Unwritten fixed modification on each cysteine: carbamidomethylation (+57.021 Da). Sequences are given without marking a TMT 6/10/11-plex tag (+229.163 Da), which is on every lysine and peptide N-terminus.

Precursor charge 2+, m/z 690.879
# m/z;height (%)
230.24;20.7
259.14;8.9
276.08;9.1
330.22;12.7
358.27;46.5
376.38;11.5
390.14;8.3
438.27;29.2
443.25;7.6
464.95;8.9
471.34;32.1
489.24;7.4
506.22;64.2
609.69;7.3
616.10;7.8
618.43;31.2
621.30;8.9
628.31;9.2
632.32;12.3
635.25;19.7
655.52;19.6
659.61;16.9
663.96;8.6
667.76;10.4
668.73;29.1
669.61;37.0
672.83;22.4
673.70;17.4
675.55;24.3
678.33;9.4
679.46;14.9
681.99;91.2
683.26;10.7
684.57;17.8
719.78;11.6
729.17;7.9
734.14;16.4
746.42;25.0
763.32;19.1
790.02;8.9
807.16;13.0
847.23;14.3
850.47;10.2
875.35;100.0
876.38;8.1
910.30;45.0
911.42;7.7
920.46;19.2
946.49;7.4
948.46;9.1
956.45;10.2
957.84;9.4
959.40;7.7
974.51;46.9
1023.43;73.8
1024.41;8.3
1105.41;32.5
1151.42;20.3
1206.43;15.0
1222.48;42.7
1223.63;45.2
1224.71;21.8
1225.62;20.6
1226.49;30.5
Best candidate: QLFQEVMTR - 99%
Mods: only the fixed ones
Explained intensity: 53%
Source protein: Nuclear receptor coactivator 1 (Ncoa1, P70365)
Position in protein: 312-320
Stretches of unproven order: none
Fragment ions: [(276.08, "y2"), (506.22, "y4"), (635.25, "y5"), (763.32, "y6"), (910.30, "y7"), (1023.43, "y8"), (358.27, "b1"), (471.34, "b2"), (618.43, "b3"), (746.42, "b4"), (875.35, "b5"), (974.51, "b6"), (1105.41, "b7"), (1206.43, "b8"), (259.14, "y2-NH3"), (390.14, "y3-NH3"), (489.24, "y4-NH3"), (729.17, "b4-NH3"), (956.45, "b6-H2O"), (330.22, "a1"), (443.25, "a2"), (946.49, "a6"), (681.99, "p-H2O 2+"), (876.38, "b5 isotope"), (911.42, "y7 isotope"), (1024.41, "y8 isotope")]

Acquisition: Biological source: Mus musculus. Protease for the digest: trypsin. Instrument = Orbitrap Fusion Lumos; fragmentation = CID. Fragment masses are of low resolution, good to about 0.5 m/z.